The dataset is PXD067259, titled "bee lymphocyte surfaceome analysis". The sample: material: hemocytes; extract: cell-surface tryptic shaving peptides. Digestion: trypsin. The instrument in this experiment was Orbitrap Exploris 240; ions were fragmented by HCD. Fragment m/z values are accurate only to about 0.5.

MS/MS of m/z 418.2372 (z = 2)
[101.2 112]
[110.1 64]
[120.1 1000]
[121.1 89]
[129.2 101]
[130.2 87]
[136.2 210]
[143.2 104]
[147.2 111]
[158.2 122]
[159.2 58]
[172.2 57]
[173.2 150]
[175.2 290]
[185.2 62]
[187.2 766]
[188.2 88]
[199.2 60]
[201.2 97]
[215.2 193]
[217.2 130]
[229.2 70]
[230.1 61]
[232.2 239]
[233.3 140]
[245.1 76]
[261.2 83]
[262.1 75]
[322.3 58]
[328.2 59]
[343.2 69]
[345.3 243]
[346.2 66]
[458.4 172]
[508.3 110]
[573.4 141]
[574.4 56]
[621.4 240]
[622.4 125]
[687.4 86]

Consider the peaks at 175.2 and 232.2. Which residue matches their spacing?
A difference of 57.0 is observed; it matches glycine (G), residue mass 57.0.

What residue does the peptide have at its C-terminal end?
R = arginine.

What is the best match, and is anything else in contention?
1. TILFEGR (85%)
2. DVIYAVR (5%)
More than one peptide fits the precursor and some of the fragments.

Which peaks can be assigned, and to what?
175.2: y1
232.2: y2
508.3: y4
621.4: y5
215.2: b2
328.2: b3
158.2: y1-NH3
343.2: y3-H2O
187.2: a2
120.1: immonium F
622.4: y5 isotope

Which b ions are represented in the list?
b2 and b3.

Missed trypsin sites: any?
None present.

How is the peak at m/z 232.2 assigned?
What appears at m/z 232.2 is y2, namely the last 2 residues (GR), charge 1+.

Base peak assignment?
m/z 120.1 is assigned as immonium F, that is, the immonium ion of phenylalanine.